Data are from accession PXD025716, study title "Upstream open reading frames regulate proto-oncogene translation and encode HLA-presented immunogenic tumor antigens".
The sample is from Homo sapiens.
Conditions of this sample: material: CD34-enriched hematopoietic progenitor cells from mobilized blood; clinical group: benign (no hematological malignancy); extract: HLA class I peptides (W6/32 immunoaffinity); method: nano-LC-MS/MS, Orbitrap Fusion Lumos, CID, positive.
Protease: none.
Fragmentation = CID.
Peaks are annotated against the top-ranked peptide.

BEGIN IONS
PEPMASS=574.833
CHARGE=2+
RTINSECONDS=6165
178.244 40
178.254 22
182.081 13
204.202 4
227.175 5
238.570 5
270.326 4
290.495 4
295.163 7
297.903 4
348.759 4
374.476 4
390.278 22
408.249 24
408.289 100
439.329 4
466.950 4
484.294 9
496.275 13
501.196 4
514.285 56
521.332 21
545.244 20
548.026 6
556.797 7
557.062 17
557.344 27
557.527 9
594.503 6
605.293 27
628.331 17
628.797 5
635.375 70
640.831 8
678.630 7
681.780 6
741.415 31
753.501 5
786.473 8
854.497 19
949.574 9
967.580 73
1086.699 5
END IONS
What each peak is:
182.081  y1 +Y
295.163  y2 +L
408.249  y3 +L
521.332  y4 +I
635.375  y5 +N
514.285  b5
628.331  b6 +N
741.415  b7 +I
854.497  b8 +L
967.580  b9 +L
496.275  b5-H2O
949.574  b9-H2O
227.175  int. IL
Plausible peptides:
1) ALDTINILLY - 0.99
Mods: none
Matched intensity: 47%
Bond coverage: 5 of 9
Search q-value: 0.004
Neutral mass: 1147.651 Da
Residues the ladder does not order: A1-I5